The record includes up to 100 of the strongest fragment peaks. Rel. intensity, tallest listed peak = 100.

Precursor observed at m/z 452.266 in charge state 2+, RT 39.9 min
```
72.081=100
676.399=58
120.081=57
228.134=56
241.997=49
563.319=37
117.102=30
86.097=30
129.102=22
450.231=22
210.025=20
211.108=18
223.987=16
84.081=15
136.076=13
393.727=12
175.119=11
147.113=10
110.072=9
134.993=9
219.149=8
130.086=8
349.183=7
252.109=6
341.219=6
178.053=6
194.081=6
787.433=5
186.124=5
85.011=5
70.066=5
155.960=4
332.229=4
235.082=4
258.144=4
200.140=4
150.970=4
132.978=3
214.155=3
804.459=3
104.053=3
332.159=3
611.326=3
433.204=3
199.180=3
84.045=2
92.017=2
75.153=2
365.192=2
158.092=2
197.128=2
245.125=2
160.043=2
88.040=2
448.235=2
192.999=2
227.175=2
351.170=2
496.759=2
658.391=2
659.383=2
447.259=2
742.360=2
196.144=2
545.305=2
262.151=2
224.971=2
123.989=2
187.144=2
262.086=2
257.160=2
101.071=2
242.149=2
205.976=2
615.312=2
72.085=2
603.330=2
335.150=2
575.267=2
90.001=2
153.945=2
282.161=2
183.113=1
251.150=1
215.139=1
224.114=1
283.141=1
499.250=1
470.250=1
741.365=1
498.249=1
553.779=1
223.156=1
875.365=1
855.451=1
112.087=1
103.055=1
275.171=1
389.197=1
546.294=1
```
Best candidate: VQILTSSR - 99%
Mods: none | Intensity explained: 51% | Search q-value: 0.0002 | Taxon: Segatella baroniae
Fragment annotation: V immonium = 72.08 | Q-NH3 immonium = 84.05 | L/I immonium = 86.10 | Q immonium = 101.07 | R-NH3 immonium = 112.09 | y1-NH3 = 158.09 | y1 = 175.12 | int LT-CO = 187.14 | int LT-H2O = 197.13 | int IL-CO = 199.18 | a2 = 200.14 | b2-NH3 = 211.11 | int QI-CO = 214.16 | int LT = 215.14 | int IL = 227.18 | b2 = 228.13 | int QI = 242.15 | y2-NH3 = 245.13 | y2 = 262.15 | y5++ = 282.16 | y3-NH3 = 332.16 | b3 = 341.22 | y3 = 349.18 | y7-H2O++ = 393.73 | y4-NH3 = 433.20 | y4 = 450.23 | y5-H2O = 545.31 | y5 = 563.32 | y6-H2O = 658.39 | y6 = 676.40 | y7-NH3 = 787.43 | y7 = 804.46
Another precursor seems to contribute: FVNHLMYDGKK, charge 3, m/z 451.23; its peaks: y1 = 147.11 | y3 = 332.23 | y4 = 447.26 | b4 = 498.25 | b5 = 611.33 | y6 = 741.37

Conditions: The biological source of the sample is Segatella baroniae B14. Experimental condition: strain: B14; material: cells; medium: M2-B. enzyme=trypsin. The spectra come from Q Exactive HF, and fragmentation was by HCD.